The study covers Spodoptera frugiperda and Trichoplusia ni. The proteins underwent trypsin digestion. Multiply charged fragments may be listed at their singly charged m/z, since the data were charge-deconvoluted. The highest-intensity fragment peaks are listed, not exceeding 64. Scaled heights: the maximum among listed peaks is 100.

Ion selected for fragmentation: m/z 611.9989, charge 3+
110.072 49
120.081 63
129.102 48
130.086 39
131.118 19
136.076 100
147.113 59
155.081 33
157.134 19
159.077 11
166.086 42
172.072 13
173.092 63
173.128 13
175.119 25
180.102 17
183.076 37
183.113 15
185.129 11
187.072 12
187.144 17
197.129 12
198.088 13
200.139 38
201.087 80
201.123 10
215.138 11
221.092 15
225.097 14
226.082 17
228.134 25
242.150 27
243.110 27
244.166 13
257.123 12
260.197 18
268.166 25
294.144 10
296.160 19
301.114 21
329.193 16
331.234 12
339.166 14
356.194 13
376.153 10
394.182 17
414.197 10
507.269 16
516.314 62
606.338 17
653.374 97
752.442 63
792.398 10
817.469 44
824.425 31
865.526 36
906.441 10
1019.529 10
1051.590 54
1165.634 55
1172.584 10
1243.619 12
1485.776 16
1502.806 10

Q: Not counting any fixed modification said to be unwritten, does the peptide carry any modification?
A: The answer is no.

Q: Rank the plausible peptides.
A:
1. EAIQNLNGEIVHGQAIK, 99%

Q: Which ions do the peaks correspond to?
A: y1 (147.11), y2 (260.20), y3 (331.23), y5 (516.31), y6 (653.37), y7 (752.44), y8 (865.53), y10 (1051.59), y11 (1165.63), b2 (201.09), y1-H2O (129.10), y1-NH3 (130.09), y14-H2O (1502.81), b2-H2O (183.08), b3-H2O (296.16), a2 (173.09), internal AI-CO (157.13), internal GE-CO (159.08), internal NG (172.07), internal AI (185.13), internal GE (187.07), internal NL-CO (200.14), internal NL (228.13), internal IQ (242.15), internal QN (243.11), internal GQA (257.12), internal NGE (301.11), internal IQN (356.19), internal HGQA (394.18), internal LNGE (414.20), imm(H) (110.07)

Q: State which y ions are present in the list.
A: y1, y2, y3, y5, y6, y7, y8, y10 and y11.